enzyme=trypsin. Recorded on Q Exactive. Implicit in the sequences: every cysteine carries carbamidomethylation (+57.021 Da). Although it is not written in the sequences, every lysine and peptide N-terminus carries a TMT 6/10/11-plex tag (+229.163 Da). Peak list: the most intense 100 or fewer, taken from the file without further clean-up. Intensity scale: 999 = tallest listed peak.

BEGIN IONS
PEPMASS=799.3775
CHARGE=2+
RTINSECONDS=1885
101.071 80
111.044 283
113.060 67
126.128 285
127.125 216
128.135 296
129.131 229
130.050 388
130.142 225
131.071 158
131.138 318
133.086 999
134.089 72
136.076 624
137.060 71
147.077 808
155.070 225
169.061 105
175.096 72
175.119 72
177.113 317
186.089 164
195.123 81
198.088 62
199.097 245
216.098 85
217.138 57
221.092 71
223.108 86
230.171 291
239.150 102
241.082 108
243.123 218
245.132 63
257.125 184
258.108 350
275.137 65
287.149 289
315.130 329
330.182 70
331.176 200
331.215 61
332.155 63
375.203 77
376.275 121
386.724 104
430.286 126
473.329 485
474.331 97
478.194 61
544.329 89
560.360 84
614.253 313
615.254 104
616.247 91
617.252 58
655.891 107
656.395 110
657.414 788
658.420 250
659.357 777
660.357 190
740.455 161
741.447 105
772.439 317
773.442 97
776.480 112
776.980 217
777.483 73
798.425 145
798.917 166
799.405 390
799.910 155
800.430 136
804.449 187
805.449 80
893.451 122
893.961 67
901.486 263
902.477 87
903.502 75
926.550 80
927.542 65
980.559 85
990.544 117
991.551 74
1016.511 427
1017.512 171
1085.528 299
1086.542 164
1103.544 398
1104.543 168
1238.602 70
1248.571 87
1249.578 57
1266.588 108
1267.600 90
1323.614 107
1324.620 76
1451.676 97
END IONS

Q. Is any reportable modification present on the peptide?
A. No, nothing to report.

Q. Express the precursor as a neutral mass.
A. That works out to 1596.740 Da: (m/z − 1.00728) × 2.

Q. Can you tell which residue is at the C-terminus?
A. Residue: glutamine (Q).

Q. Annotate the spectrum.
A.
y1	147.077
b4	659.357
immonium Y	136.076
b7	1016.511
b8	1103.544
y2-NH3	258.108
y3-NH3	315.130
reporter	131.138
b5	772.439
b8-H2O	1085.528
reporter	128.135
tag ion	230.171
reporter	126.128
b6	901.486
reporter	129.131
reporter	130.142
reporter	127.125
b4 13C	660.357
y2-H2O	257.125
b7 13C	1017.512
b8 13C	1104.543
b2	430.286
b9	1266.588
b10	1323.614
b11	1451.676
b5 13C	773.442
b9 13C	1267.600
b3	544.329
immonium Q	101.071
b10 13C	1324.620
a9	1238.602
y2	275.137
y3	332.155
y4-NH3	478.194
b1	331.215

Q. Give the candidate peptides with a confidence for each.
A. TVNDLEDSYGQQ [0.99]

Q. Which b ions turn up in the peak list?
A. b1, b2, b3, b4, b5, b6, b7, b8, b9, b10 and b11.

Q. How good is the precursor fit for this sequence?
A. Calculation gives m/z 799.3808, hence an error of -4.1 ppm.